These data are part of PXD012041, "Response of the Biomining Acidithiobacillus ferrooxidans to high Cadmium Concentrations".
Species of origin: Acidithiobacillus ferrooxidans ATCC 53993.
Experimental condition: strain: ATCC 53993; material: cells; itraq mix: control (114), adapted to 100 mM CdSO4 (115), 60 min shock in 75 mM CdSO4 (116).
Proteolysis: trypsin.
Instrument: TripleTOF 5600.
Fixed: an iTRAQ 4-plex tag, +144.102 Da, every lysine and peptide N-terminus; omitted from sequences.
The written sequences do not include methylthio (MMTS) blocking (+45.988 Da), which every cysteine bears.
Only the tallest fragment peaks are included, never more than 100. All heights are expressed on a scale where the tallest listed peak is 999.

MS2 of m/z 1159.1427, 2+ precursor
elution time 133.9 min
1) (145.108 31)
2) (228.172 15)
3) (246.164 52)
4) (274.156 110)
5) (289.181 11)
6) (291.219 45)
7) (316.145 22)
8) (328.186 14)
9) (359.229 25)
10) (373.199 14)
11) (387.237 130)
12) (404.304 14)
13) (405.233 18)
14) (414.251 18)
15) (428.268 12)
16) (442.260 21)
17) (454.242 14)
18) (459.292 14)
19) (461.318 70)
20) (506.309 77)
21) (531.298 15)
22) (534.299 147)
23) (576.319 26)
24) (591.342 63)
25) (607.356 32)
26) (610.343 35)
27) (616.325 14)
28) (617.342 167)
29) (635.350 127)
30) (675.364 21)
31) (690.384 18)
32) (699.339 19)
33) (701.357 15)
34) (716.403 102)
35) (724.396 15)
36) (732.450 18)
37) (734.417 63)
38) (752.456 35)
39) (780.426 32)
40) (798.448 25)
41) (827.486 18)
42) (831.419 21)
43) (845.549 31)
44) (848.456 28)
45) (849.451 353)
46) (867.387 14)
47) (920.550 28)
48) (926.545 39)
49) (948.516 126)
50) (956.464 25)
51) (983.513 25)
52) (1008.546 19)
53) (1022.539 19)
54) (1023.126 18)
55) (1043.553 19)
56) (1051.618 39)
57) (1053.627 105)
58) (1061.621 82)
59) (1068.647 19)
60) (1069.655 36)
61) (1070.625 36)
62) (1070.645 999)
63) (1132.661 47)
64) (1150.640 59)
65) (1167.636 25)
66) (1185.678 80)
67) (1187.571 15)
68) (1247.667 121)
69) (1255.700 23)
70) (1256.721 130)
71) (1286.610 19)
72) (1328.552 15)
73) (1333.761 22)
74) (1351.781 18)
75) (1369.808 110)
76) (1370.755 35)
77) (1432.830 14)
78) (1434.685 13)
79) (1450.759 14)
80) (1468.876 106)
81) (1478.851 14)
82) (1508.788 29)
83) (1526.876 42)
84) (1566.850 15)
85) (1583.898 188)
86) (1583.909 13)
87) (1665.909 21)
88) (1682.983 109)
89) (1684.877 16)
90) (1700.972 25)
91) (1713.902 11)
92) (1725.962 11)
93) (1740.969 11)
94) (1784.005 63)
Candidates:
#1 ELFTVDVLADPQIRDGIK (confidence 0.99)
Elemental formula: C99[13C]6H173N25[15N]2O31
Precursor mass error: -9.7 ppm
Bond coverage: 15 of 17
Measured neutral mass: 2316.271 Da
Identified fragments:
- 1070.645: y8
- 849.451: b6
- 1583.898: y13
- 617.342: b4-H2O
- 534.299: b3
- 1256.721: y10
- 387.237: b2
- 635.350: b4
- 948.516: b7
- 1247.667: b10
- 274.156: b1
- 1369.808: y11
- 1682.983: y14
- 1468.876: y12
- 1053.627: y8-NH3
- 716.403: b5-H2O
- 1061.621: b8
- 1185.678: y9
- 506.309: a3
- 461.318: y3
- 1784.005: y15
- 734.417: b5
- 1150.640: p-NH3++
- 1132.661: b9
- 291.219: y1
- 607.356: a4
- 845.549: y6
- 1665.909: y14-NH3
- 732.450: y5
- 1351.781: y11-H2O
- 1566.850: y13-NH3
- 328.186: int(DVL)
- 404.304: y2